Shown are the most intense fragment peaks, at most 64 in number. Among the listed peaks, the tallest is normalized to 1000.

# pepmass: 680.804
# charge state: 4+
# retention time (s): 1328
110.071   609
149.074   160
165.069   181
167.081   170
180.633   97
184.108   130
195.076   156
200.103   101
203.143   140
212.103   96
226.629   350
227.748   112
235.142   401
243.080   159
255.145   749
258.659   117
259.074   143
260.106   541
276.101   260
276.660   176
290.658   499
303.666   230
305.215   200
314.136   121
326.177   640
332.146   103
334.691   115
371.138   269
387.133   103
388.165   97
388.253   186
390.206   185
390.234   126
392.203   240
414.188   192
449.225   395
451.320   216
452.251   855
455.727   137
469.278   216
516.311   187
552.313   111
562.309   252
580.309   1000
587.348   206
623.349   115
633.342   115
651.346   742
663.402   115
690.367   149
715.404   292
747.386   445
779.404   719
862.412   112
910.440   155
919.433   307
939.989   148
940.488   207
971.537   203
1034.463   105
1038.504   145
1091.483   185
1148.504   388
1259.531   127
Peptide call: [TMTpro]-M[Oxidation]QAQMQM[Oxidation]QMQGGDGDGGALGHHV (more likely than not); or [TMTpro]-M[Oxidation]QAQMQMQM[Oxidation]QGGDGDGGALGHHV (less likely)
The fragments leave the site open.
Protein's organism: Homo sapiens | Observed mass: 2719.187 Da
Fragment annotation for the leading candidate:
110.071 imm. H
200.103 int QA
255.145 y2
260.106 int QM
276.101 int QM[Oxidation]
305.215 cleaved tag
332.146 int GHH
388.165 int QMQ
392.203 y3
449.225 y4
452.251 b1
516.311 b2-CH4SO
552.313 a2
562.309 y5
580.309 b2
587.348 b3-CH4SO
623.349 a3
633.342 y6
651.346 b3
690.367 y7
715.404 b4-CH4SO
747.386 y8
779.404 b4
862.412 y9
910.440 b5
919.433 y10
1034.463 y11
1038.504 b6
1091.483 y12
1148.504 y13
1259.531 y14-NH3

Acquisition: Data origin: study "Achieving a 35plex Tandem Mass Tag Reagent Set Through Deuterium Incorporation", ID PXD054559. Taxon: Homo sapiens. Sample details: material: cells. Proteins were subjected to digestion with trypsin. Peptides were fragmented with HCD.